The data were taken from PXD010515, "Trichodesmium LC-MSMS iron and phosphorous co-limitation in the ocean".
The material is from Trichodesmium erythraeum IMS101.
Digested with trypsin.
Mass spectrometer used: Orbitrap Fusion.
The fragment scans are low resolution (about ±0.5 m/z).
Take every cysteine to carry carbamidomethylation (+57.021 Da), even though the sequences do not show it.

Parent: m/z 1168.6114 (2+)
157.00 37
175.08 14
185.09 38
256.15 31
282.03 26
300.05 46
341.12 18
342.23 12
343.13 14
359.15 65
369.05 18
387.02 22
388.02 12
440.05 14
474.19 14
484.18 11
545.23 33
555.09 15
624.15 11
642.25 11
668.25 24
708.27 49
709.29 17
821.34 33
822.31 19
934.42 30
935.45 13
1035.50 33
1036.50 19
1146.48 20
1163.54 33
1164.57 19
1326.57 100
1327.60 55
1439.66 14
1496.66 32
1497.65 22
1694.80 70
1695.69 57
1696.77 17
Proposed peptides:
* AIASPSDPTGIYQTLLYADALR - very high
Monoisotopic mass: 2335.2060 Da
Precursor error: +1.0 ppm
Share of listed intensity explained: 79%
Backbone bonds with an ion: 17 of 21
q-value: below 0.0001
Residues the ladder does not order: A1-I2, S6-D7, P8-T9, A20-L21
What each peak is: y1 at 175.08, y3 at 359.15, y4 at 474.19, y5 at 545.23, y6 at 708.27, y7 at 821.34, y8 at 934.42, y9 at 1035.50, y10 at 1163.54, y11 at 1326.57, y12 at 1439.66, y13 at 1496.66, y15 at 1694.80, b2 at 185.09, b3 at 256.15, b4 at 343.13, b5 at 440.05, b7 at 642.25, y3-H2O at 341.12, y10-NH3 at 1146.48, b7-H2O at 624.15, a2 at 157.00, y6+i at 709.29, y8+i at 935.45, y9+i at 1036.50, y10+i at 1164.57, y11+i at 1327.60, y15+i at 1695.69